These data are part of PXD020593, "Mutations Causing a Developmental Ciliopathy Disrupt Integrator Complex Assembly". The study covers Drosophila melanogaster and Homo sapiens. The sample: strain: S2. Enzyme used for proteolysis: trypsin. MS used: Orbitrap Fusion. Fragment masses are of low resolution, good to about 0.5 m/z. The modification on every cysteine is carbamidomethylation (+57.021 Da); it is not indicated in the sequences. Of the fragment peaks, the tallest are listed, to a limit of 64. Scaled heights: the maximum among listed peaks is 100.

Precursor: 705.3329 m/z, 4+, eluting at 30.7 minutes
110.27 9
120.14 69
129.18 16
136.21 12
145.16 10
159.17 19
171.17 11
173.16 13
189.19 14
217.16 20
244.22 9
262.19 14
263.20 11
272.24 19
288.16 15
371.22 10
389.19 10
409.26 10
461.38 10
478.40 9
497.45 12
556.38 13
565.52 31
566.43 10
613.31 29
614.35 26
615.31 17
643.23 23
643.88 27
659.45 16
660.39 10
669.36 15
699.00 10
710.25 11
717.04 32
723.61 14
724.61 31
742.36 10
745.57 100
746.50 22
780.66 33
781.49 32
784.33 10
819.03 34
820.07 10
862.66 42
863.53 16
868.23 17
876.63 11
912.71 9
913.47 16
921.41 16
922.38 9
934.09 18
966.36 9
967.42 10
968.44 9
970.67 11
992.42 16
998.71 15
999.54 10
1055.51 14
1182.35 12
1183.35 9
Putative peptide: TDWGHLLEDDFGFGVHAHDLFHPR
Confidence in the match: 99%
PTMs: none | Formula: C130H176N36O36 | Theoretical neutral mass: 2817.3048 Da | Mass error: -0.8 ppm | Protein: Heat shock protein 27 (Hsp27, P02518) | Position in protein: 19-42 | Observed mass: 2817.302 Da | Order not shown by the fragments: T1-D2, W3-L6, F13-V15, P23-R24
Labelled peaks: 110.27 (imm(H)), 120.14 (imm(F)), 159.17 (imm(W)), 189.19 (a2), 217.16 (b2), 272.24 (y2), 409.26 (y3), 461.38 (y7^2), 478.40 (y12^3), 556.38 (y4), 565.52 (y9^2), 669.36 (y5), 710.25 (b6), 717.04 (y12^2), 745.57 (y13^2), 784.33 (y6), 819.03 (y14^2), 876.63 (y15^2), 921.41 (y7), 922.38 (y7 iso1), 934.09 (y16^2), 992.42 (y8), 998.71 (y17^2)